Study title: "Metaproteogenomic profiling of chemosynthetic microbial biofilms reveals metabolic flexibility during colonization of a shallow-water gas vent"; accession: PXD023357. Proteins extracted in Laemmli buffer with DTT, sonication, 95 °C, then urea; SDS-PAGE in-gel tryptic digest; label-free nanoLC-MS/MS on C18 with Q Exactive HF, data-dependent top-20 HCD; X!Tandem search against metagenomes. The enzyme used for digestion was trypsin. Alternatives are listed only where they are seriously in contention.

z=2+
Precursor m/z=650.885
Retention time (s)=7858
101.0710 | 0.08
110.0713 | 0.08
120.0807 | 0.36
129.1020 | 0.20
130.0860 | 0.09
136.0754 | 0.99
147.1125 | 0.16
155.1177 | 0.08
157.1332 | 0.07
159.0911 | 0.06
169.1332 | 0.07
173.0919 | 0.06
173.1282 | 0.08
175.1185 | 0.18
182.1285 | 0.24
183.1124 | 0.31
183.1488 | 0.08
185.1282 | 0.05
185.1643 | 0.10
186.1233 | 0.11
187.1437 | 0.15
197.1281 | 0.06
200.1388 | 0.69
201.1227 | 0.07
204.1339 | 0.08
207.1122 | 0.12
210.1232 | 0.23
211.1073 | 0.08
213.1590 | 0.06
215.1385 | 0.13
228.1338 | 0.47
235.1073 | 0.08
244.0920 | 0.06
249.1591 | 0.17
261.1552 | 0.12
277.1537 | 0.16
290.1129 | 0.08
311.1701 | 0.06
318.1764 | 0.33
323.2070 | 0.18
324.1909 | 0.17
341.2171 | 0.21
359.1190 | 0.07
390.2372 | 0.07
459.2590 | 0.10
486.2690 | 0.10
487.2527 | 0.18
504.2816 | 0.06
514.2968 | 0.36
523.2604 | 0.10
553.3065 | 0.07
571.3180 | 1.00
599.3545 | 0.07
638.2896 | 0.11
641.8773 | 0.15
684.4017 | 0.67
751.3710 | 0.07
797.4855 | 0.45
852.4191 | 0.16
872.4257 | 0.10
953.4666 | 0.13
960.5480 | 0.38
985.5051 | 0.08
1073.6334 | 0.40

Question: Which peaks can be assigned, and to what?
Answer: a1 (101.0710), y1-H2O (129.1020), y1-NH3 (130.0860), immonium Y (136.0754), y1 (147.1125), int PV-CO (169.1332), int VL-CO (185.1643), y2-H2O (186.1233), int PV (197.1281), a2 (200.1388), y2 (204.1339), b2-H2O (210.1232), b2-NH3 (211.1073), int VL (213.1590), b2 (228.1338), int LY-CO (249.1591), y3 (261.1552), int LY (277.1537), int GPVG (311.1701), y4 (318.1764), b3-H2O (323.2070), b3-NH3 (324.1909), b3 (341.2171), int LYL (390.2372), b4-H2O (486.2690), b4-NH3 (487.2527), b4 (504.2816), y6 (514.2968), y7 (571.3180), b5-H2O (599.3545), precursor-H2O++ (641.8773), y8 (684.4017), y9 (797.4855), y10 (960.5480), y11 (1073.6334)

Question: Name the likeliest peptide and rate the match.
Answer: QVLYLLGPVGGGK
Conf.: 99%